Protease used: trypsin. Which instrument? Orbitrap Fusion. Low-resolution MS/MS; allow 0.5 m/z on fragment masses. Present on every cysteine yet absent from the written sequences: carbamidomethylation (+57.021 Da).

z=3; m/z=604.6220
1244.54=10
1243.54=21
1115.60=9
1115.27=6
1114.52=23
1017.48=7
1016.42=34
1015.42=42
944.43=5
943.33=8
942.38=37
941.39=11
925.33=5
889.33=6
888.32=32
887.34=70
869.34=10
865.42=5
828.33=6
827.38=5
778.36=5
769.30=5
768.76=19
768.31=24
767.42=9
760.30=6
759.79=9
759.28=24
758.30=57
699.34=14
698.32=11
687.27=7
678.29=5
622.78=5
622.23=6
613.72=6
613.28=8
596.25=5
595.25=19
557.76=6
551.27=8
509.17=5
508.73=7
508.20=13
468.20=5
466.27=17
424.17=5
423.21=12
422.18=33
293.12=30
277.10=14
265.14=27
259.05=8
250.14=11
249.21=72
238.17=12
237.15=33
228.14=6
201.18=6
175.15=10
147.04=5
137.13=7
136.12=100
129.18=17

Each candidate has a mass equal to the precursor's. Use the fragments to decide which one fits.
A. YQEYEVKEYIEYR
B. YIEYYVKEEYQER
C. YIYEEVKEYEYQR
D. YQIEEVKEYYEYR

The answer is C. Matched b and y fragment ions: 1 for A, 6 for B, 16 for C and 1 for D.

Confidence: high, 99%
Assignments: 175.15 is y1, 466.27 is y3, 595.25 is y4, 758.30 is y5, 887.34 is y6, 1015.42 is y7, 508.20 is y7 2+, 1114.52 is y8, 557.76 is y8 2+, 1243.54 is y9, 622.23 is y9 2+, 687.27 is y10 2+, 768.31 is y11 2+, 277.10 is b2, 698.32 is b5, 925.33 is b7, 869.34 is y6-H2O, 613.28 is y9-H2O 2+, 259.05 is b2-H2O, 422.18 is b3-H2O, 551.27 is b4-H2O, 249.21 is a2, 759.79 is y11-NH3 2+ or y11-H2O 2+, 136.12 is Imm-Y, 423.21 is b3-H2O iso1, 596.25 is y4 iso1, 759.28 is y5 iso1, 888.32 is y6 iso1, 1016.42 is y7 iso1, 1244.54 is y9 iso1